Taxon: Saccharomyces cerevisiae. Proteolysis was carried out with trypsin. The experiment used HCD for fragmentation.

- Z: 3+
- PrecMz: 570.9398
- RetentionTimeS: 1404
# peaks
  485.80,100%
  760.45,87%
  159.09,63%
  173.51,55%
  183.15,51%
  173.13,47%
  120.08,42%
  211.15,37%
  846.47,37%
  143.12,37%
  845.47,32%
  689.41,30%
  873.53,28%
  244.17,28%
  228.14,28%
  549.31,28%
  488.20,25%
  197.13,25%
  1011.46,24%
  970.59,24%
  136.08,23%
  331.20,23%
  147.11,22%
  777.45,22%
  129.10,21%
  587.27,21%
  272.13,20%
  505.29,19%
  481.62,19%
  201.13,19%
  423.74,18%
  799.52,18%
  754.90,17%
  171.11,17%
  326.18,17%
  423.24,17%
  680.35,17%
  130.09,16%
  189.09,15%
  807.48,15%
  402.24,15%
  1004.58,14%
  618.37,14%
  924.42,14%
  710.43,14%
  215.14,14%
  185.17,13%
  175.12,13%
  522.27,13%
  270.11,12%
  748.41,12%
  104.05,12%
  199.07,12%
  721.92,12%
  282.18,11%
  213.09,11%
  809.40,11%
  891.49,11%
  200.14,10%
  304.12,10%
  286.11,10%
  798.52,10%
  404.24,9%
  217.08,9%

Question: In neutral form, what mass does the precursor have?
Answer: 1709.798 Da = 3 × (m/z − 1.00728).

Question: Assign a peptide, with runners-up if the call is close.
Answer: DTAEAVISDEMFASPK, near certain

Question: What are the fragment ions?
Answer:
| m/z | ion |
|---|---|
| 120.08 | immonium F |
| 244.17 | y2 |
| 549.31 | y5 |
| 488.20 | b5 |
| 1011.46 | y9 |
| 331.20 | y3 |
| 147.11 | y1 |
| 129.10 | y1-H2O |
| 587.27 | b6 |
| 272.13 | internal AEA |
| 680.35 | y6 |
| 130.09 | y1-NH3 |
| 189.09 | a2 |
| 402.24 | y4 |
| 924.42 | y8 |
| 270.11 | b3-H2O |
| 104.05 | immonium M |
| 199.07 | b2-H2O |
| 809.40 | y7 |
| 217.08 | b2 |
Probably mixed in: GIPLAAIVC[Carbamidomethyl]VK (2+), giving b2 171.11, y4 505.29, y5 618.37, y6 689.41, y7 760.45, y8 873.53, y9 970.59